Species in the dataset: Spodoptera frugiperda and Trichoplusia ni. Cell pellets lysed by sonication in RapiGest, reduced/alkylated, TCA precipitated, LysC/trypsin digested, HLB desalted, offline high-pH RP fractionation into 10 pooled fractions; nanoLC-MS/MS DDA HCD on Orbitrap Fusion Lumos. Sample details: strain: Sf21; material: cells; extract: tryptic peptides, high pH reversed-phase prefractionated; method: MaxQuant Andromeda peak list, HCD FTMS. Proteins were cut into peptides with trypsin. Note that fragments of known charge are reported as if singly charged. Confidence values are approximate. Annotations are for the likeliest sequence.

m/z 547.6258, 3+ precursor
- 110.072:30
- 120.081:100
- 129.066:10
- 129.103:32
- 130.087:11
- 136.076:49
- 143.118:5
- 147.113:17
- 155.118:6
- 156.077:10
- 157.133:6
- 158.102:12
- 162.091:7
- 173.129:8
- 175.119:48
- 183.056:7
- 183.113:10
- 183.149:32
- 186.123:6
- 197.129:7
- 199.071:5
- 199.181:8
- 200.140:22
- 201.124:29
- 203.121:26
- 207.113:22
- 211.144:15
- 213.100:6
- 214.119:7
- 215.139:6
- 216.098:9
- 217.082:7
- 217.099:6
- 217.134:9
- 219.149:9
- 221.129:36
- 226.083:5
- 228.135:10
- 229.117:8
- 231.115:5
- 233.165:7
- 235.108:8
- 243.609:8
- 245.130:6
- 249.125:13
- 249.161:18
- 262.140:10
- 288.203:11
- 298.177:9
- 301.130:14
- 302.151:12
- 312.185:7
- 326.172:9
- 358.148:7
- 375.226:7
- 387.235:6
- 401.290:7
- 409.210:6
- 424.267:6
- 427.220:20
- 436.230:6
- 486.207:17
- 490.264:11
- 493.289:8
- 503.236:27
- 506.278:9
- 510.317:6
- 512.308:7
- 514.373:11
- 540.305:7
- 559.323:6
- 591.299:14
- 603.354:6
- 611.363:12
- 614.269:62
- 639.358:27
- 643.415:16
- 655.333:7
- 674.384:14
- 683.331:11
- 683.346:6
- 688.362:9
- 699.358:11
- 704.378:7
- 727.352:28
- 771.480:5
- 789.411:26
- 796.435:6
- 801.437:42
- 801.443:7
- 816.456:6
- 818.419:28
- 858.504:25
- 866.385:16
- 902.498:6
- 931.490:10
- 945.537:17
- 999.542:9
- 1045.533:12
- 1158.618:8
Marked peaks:
* 147.113 = y(1)
* 262.140 = y(2)
* 375.226 = y(3)
* 591.299 = y(5)
* 704.378 = y(6)
* 801.437 = y(7)
* 301.130 = b(2)
* 358.148 = b(3)
* 486.207 = b(4)
* 243.609 = b(4) 2+
* 614.269 = b(5)
* 727.352 = b(6)
* 129.103 = y(1)-H2O
* 130.087 = y(1)-NH3
* 699.358 = a(6)
* 298.177 = int. PLS
* 427.220 = int. PLSE
* 540.305 = int. PLSEI
* 655.333 = int. PLSEID
* 110.072 = immonium H
* 136.076 = immonium Y
Interpretation: HYGQQIIPLSEIDK, 99%
Calculated mass: 1639.8570 Da
Intensity explained: 29%
Peptide ends: one end was not made by the enzyme
Order taken from the database: H1-Y2, S10-E11